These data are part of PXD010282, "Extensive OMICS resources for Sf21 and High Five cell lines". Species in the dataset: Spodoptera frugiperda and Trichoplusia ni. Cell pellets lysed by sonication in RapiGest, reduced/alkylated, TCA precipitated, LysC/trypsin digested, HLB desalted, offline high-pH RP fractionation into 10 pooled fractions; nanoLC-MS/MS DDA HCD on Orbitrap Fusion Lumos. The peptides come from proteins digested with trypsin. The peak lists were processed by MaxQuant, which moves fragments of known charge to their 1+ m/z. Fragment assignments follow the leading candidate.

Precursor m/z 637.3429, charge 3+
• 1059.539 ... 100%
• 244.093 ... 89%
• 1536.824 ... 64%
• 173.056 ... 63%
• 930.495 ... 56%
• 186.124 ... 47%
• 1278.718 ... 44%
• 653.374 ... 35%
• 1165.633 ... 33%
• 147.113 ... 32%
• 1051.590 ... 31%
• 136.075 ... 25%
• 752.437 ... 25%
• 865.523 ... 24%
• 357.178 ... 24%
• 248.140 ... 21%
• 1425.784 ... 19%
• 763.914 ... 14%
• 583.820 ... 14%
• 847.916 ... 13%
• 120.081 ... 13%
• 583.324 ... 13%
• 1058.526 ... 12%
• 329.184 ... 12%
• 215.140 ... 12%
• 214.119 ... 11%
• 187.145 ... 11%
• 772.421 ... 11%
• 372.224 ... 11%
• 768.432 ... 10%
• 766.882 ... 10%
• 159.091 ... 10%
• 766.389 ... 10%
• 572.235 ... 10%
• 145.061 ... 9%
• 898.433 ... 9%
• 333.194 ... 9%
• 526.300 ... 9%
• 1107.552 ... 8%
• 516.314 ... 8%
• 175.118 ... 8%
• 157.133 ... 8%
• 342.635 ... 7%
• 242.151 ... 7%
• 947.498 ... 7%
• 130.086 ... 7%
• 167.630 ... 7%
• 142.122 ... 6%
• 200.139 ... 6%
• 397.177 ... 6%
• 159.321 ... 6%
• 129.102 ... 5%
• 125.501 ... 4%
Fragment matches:
147.113: y1
516.314: y5
653.374: y6
752.437: y7
865.523: y8
1051.590: y10
526.300: y10^2+
1165.633: y11
583.324: y11^2+
1278.718: y12
1425.784: y13
173.056: b1
244.093: b2
357.178: b3
129.102: y1-H2O
130.086: y1-NH3
1536.824: y14-NH3
145.061: a1
329.184: a3
242.151: internal-IQ
120.081: imm. F
ID: [+43.0058]-EAIQFLNGEIVHGQAIK
Confidence: 90%
Could also be: none
Mods: carbamylation on the N-terminus; Chemical formula: C85H136N24O26; Monoisotopic mass: 1909.0058 Da; Mass error: +0.6 ppm; Share of listed intensity explained: 53%; Bonds covered: 12 of 16; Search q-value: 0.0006; Residues the ladder does not order: G8-E9, G13-I16